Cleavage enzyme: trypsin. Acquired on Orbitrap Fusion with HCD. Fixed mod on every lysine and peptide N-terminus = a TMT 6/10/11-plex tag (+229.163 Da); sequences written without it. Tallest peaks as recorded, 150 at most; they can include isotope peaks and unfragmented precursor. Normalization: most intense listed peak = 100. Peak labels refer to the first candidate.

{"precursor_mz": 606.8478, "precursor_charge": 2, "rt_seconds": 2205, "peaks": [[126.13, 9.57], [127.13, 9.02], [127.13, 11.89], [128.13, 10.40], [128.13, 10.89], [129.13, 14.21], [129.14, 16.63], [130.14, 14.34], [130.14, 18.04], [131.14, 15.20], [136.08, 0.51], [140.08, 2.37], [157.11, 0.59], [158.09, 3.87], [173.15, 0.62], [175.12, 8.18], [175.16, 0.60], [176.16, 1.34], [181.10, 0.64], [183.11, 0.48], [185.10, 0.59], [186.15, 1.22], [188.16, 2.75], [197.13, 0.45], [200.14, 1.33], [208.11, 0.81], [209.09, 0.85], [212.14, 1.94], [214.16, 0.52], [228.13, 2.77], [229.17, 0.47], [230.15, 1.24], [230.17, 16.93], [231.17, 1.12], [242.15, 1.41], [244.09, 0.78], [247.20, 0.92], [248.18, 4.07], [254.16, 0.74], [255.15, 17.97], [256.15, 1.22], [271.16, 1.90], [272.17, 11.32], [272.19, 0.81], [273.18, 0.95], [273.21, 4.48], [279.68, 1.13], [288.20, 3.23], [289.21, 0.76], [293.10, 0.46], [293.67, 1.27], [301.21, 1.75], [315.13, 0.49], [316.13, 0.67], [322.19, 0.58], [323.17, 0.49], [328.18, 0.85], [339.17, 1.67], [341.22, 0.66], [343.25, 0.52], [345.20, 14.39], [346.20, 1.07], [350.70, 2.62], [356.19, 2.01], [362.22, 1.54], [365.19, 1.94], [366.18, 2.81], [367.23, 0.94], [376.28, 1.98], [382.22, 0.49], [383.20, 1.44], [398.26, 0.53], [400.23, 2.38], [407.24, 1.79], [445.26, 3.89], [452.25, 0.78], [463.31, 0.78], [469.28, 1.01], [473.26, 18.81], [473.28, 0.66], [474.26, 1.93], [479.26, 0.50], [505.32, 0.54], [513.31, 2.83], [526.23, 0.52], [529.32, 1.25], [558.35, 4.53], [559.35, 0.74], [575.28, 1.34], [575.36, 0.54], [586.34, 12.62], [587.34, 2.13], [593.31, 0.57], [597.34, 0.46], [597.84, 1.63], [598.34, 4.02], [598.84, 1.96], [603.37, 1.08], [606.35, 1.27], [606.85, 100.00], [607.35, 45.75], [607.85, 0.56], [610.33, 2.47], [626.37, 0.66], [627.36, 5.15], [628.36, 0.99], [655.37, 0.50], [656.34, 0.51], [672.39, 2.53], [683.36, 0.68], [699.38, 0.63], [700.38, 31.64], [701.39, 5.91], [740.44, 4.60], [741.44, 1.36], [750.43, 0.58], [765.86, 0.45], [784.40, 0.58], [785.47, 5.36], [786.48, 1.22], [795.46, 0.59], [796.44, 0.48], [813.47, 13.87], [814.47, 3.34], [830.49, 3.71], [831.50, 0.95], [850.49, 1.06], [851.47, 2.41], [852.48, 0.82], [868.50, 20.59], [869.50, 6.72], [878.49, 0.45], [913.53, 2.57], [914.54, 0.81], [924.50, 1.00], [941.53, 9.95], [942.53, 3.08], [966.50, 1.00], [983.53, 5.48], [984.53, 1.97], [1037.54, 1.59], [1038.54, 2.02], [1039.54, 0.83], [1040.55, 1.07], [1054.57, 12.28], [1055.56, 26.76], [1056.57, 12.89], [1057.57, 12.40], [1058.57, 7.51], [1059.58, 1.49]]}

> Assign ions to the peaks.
{"175.12": "y1 +R", "272.17": "y2 +P", "400.23": "y3 +Q", "513.31": "y4 +L", "627.36": "y5 +N", "740.44": "y6 +I", "868.50": "y7 +Q", "345.20": "b1 +D", "473.26": "b2 +Q", "586.34": "b3 +I", "700.38": "b4 +N", "813.47": "b5 +L", "941.53": "b6 +Q", "157.11": "y1-H2O", "158.09": "y1-NH3", "254.16": "y2-H2O", "255.15": "y2-NH3", "382.22": "y3-H2O", "383.20": "y3-NH3", "610.33": "y5-NH3", "851.47": "y7-NH3", "683.36": "b4-NH3", "795.46": "b5-H2O", "796.44": "b5-NH3", "924.50": "b6-NH3", "445.26": "a2", "558.35": "a3", "672.39": "a4", "785.47": "a5", "913.53": "a6", "597.84": "p-H2O²⁺", "598.34": "p-NH3²⁺", "606.85": "p²⁺", "200.14": "int. IN-CO", "214.16": "int. QI-CO", "228.13": "int. IN", "242.15": "int. QI", "341.22": "int. INL", "356.19": "int. QIN", "469.28": "int. QINL", "230.17": "whole tag", "126.13": "reporter", "127.13": "reporter", "127.13": "reporter", "128.13": "reporter", "128.13": "reporter", "129.13": "reporter", "129.14": "reporter", "130.14": "reporter", "130.14": "reporter", "131.14": "reporter", "231.17": "whole tag+i", "256.15": "y2-NH3+i", "273.18": "y2+i", "346.20": "b1+i", "474.26": "b2+i", "559.35": "a3+i", "587.34": "b3+i", "598.84": "p-NH3²⁺+i", "607.35": "p²⁺+i", "607.85": "p²⁺+2i", "628.36": "y5+i", "701.39": "b4+i", "741.44": "y6+i", "786.48": "a5+i", "814.47": "b5+i", "852.48": "y7-NH3+i", "869.50": "y7+i", "914.54": "a6+i", "942.53": "b6+i"}

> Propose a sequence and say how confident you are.
DQINLQPR
How sure: almost certain